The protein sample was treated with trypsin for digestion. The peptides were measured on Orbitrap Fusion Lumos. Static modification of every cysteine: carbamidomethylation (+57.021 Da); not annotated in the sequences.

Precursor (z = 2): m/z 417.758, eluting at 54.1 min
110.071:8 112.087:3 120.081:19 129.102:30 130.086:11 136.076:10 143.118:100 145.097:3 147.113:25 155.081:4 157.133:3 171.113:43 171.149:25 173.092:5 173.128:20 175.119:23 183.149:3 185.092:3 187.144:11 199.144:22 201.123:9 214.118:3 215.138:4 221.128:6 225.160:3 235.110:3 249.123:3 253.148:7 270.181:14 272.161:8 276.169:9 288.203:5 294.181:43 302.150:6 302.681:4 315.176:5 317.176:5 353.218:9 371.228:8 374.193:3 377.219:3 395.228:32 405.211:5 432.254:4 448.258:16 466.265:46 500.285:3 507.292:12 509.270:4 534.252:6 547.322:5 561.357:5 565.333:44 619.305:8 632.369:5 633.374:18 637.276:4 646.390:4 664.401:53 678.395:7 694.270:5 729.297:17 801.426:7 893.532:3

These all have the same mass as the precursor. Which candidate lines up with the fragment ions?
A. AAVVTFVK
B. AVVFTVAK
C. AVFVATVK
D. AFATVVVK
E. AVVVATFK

Selected: E, AVVVATFK.

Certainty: 99%
Fragment ions: 147.113 y1 | 294.181 y2 | 395.228 y3 | 466.265 y4 | 565.333 y5 | 664.401 y6 | 171.113 b2 | 270.181 b3 | 129.102 y1-H2O | 130.086 y1-NH3 | 276.169 y2-H2O | 377.219 y3-H2O | 448.258 y4-H2O | 547.322 y5-H2O | 646.390 y6-H2O | 143.118 a2 | 145.097 int. AT-CO | 155.081 int. AT-H2O | 171.149 int. VV-CO | 173.092 int. AT | 199.144 int. VV | 221.128 int. TF-CO | 249.123 int. TF | 272.161 int. VAT | 371.228 int. VVAT | 120.081 imm. F